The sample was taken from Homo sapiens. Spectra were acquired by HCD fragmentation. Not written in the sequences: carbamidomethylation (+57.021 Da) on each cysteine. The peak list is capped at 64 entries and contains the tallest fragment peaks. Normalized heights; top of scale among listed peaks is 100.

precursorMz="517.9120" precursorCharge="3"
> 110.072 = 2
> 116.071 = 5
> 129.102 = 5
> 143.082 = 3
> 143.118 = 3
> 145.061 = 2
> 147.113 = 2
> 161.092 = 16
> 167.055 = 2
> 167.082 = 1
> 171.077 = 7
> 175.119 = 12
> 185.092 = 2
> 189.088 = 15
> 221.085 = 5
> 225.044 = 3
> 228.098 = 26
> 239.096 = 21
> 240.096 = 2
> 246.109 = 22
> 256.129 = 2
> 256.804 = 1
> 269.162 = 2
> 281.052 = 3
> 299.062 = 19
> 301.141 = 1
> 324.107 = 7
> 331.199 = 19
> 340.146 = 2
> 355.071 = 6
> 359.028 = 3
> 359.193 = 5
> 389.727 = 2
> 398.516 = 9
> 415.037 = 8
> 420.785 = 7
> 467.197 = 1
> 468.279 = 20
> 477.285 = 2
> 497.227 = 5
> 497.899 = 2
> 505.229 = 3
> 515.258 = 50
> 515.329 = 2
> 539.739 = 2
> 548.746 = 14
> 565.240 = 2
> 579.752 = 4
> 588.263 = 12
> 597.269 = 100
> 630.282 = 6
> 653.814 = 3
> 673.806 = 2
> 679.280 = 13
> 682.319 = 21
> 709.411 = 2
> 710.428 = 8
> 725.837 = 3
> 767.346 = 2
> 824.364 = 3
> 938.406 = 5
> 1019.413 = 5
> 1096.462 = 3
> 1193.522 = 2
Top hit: TSGLPSANGHDPQDR (confidence 0.99)
Modified residues: none
Molecular formula: C62H98N22O25
Monoisotopic mass: 1550.7073 Da
Mass error: +4.4 ppm
Matched intensity: 66%
Bonds covered: 12 of 14
Protein match: Voltage-dependent L-type calcium channel subunit beta-3 (CACNB3, P54284)
Protein's organism: Homo sapiens
Observed mass: 1550.714 Da
Annotation: 175.119 -> y1 | 515.258 -> y4 | 630.282 -> y5 | 767.346 -> y6 | 824.364 -> y7 | 938.406 -> y8 | 505.229 -> y9^2+ | 1096.462 -> y10 | 548.746 -> y10^2+ | 1193.522 -> y11 | 597.269 -> y11^2+ | 653.814 -> y12^2+ | 682.319 -> y13^2+ | 725.837 -> y14^2+ | 189.088 -> b2 | 246.109 -> b3 | 359.193 -> b4 | 539.739 -> y10-18^2+ | 588.263 -> y11-18^2+ | 673.806 -> y13-17^2+ | 171.077 -> b2-18 | 228.098 -> b3-18 | 161.092 -> a2 | 331.199 -> a4 | 145.061 -> int SG | 167.082 -> int PS-18 | 185.092 -> int PS | 256.129 -> int PSA | 110.072 -> immonium H